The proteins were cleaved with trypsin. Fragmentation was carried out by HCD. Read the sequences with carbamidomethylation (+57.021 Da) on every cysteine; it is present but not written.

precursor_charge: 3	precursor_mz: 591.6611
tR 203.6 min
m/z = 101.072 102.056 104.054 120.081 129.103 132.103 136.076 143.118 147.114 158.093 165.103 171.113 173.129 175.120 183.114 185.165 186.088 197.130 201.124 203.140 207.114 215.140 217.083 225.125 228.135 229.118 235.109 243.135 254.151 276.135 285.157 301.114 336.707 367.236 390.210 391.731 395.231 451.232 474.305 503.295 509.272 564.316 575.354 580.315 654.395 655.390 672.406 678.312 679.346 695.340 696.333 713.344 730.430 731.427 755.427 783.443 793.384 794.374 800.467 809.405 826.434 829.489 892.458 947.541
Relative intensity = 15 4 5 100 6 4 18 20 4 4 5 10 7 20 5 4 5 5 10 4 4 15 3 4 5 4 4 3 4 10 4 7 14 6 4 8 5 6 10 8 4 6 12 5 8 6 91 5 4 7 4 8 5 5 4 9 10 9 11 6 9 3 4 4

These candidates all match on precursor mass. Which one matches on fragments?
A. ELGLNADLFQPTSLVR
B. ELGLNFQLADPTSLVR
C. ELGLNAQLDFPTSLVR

Candidate A.

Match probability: 99%
Annotated peaks:
ion	m/z
imm(Q)	101.072
a1	102.056
imm(F)	120.081
LG-CO internal	143.118
y1-NH3	158.093
LG internal	171.113
SL-CO internal	173.129
y1	175.120
SL-H2O internal	183.114
NA internal	186.088
SL internal	201.124
a2	215.140
b2-H2O	225.125
LN internal	228.135
DL internal	229.118
b2	243.135
FQ internal	276.135
GLN internal	285.157
NAD internal	301.114
y6++	336.707
y7-H2O++	391.731
b4-H2O	395.231
y4	474.305
b5-H2O	509.272
y5	575.354
b6-H2O	580.315
y6-H2O	654.395
y6	672.406
b7-H2O	695.340
b7	713.344
y7-NH3	783.443
y7	800.467
b8-NH3	809.405
b8	826.434
y8	947.541